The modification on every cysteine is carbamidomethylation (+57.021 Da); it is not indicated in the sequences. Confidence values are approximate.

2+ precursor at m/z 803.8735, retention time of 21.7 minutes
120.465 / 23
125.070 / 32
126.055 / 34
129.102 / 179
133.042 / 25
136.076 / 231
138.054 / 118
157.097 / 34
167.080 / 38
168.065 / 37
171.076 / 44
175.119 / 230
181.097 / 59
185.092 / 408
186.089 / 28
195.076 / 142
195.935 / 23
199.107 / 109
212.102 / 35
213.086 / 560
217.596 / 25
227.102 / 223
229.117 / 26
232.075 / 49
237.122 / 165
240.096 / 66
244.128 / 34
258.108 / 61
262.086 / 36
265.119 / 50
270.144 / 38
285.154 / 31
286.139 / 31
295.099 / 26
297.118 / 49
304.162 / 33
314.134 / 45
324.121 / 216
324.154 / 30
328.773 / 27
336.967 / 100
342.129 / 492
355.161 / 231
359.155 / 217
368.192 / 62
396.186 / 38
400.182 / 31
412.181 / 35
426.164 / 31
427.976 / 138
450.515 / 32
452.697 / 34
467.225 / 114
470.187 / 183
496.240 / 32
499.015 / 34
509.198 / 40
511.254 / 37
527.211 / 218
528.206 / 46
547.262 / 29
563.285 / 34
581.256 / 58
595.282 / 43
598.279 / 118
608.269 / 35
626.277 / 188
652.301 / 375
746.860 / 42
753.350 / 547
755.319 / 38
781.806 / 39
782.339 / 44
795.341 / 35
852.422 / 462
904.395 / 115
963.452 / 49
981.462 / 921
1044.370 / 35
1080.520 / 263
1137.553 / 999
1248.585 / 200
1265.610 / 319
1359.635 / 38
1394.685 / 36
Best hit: DPEQGVEVTGQYER
Certainty: 99%
Modifications: none
Elemental formula: C67H103N19O27
Mass error: +3.3 ppm
Share of listed intensity explained: 76%
From protein: Inter-alpha-trypsin inhibitor heavy chain H4 (ITIH4, Q14624)
Organism: Homo sapiens
Stretches of unproven order: D1-P2
Fragment assignments: 129.10: internal GV-CO, 136.08: imm(Y), 157.10: internal GV, 175.12: y1+, 185.09: a2+, 195.08: b2-H2O+, 199.11: internal PE-CO, 213.09: b2+, 227.10: internal PE, 229.12: internal VE, 240.10: internal EQ-H2O, 258.11: internal EQ, 285.15: internal QGV, 286.14: internal GVE, 304.16: y2+, 314.13: a3+, 324.12: b3-H2O+, 342.13: b3+, 355.16: internal PEQ, 412.18: internal PEQG, 467.23: y3+, 470.19: b4+, 509.20: b5-H2O+, 511.25: internal PEQGV, 527.21: b5+, 595.28: y4+, 598.28: a6+, 608.27: b6-H2O+, 626.28: b6+, 652.30: y5+, 753.35: y6+, 755.32: b7+, 852.42: y7+, 963.45: y8-H2O+, 981.46: y8+, 1137.55: y10+, 1248.59: y11-NH3+, 1265.61: y11+

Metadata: Sample origin: Homo sapiens. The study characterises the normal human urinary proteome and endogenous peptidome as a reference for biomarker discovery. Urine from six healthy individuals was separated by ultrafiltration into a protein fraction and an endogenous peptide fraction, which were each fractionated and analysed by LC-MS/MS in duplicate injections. Ions fragmented via HCD.